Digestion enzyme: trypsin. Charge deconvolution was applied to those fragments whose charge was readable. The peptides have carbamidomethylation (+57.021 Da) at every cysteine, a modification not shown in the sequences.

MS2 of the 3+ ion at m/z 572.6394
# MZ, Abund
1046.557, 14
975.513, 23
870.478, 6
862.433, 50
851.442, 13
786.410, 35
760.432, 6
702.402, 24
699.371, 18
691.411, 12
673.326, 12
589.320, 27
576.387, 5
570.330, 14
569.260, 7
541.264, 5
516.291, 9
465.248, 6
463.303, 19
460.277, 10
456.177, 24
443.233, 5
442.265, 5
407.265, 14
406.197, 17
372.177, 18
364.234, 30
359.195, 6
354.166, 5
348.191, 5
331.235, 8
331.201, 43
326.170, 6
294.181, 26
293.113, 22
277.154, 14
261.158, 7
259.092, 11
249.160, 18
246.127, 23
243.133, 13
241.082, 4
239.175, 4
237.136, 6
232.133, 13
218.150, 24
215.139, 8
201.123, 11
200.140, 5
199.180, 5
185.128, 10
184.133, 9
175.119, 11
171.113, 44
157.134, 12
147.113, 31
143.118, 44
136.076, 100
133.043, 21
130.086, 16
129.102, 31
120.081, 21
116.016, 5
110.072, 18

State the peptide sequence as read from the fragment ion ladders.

The precursor's neutral mass is 1714.896 Da, given m/z 572.6394 and charge 3+.

Starting from water plus a proton (19.018), the y series reads from the C-terminus:
y1 147.113: +128.095 = K
y2 218.150: +71.037 = A
y3 331.235: +113.085 = L/I
y4 460.277: +129.042 = E
y5 589.320: +129.043 = E
y6 702.402: +113.082 = L/I
The whole peptide (MH+) lies 1013.50 above the last y ion, matching a gap, left open

Starting from a proton (1.007), the b series reads from the N-terminus:
b? 364.234: +363.227 = a gap, left open
b? 463.303: +99.069 = V
b? 576.387: +113.084 = L/I
b? 691.411: +115.024 = D
b? 851.442: +160.031 = C(+57.02)

Joining the ladders at b 851.442 and y 702.402: 163.07 = Y

These singly charged ions give only part of the sequence: [363.227 Da]VLDCYLEELAK. I and L are not distinguished.

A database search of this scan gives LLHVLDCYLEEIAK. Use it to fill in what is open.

Gap 363.227 -> LLH (363.227)
Total: 1714.896 Da calculated, 1714.896 Da from the precursor.

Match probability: 99%
Annotated peaks: 110.072 immonium H | 129.102 y1-H2O | 130.086 y1-NH3 | 133.043 immonium C(cam) | 136.076 immonium Y | 147.113 y1 | 199.180 a2 | 200.140 y2-H2O | 201.123 y2-NH3 | 218.150 y2 | 331.235 y3 | 354.166 internal-LEE-H2O | 364.234 b3 | 372.177 internal-LEE | 406.197 internal-YLE | 442.265 y4-H2O | 460.277 y4 | 463.303 b4 | 465.248 internal-HVLD | 576.387 b5 | 589.320 y5 | 691.411 b6 | 702.402 y6 | 851.442 b7